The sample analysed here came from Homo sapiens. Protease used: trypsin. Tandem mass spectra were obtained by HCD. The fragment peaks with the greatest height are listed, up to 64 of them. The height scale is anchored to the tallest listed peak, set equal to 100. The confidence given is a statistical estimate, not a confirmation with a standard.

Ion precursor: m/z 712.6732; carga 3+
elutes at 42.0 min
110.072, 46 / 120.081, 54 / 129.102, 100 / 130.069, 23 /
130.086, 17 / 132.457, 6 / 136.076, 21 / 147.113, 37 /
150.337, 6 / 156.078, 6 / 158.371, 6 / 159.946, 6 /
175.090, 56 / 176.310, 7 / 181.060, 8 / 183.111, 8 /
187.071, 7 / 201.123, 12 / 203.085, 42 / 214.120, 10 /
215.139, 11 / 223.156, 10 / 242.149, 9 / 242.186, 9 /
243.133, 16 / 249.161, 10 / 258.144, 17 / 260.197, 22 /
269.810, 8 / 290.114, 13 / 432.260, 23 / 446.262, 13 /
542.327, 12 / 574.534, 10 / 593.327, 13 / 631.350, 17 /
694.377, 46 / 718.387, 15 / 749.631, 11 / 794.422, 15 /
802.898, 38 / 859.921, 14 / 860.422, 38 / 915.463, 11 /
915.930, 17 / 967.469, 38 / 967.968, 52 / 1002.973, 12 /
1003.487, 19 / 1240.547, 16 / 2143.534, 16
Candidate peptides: {"MASQNSFRIEYDTFGELK": "almost certain"}
Modified residues: none | Elemental formula: C94H142N24O31S | Intensity explained: 59% | Neutral mass: 2134.998 Da
Matched peaks: 147.113 -> y1; 260.197 -> y2; 446.262 -> y4; 593.327 -> y5; 694.377 -> y6; 802.898 -> y13++; 859.921 -> y14++; 967.469 -> y16++; 203.085 -> b2; 290.114 -> b3; 129.102 -> y1-H2O; 130.086 -> y1-NH3; 242.186 -> y2-H2O; 175.090 -> a2; 187.071 -> GE internal; 215.139 -> IE-CO internal; 243.133 -> IE internal; 120.081 -> imm F; 136.076 -> imm Y; 967.968 -> y16++ 13C